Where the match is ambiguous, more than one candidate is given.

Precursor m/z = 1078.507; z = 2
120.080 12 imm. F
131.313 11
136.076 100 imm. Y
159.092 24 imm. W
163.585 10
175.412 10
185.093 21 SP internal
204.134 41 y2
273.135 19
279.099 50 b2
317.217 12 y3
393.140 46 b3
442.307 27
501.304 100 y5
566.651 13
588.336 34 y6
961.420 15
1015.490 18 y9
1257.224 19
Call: YDNWFTNSITYYSPSLGK
Chance of being right: 0.90
Order not fixed by the main ion series: Y1-D2, W4-I9, T10-Y12, P14-S15, G17-K18

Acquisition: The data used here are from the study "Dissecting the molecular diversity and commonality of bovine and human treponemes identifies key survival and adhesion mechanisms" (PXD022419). Conditions of this sample: material: cell pellet. The protein sample was treated with trypsin for digestion. Spectra from Q Exactive.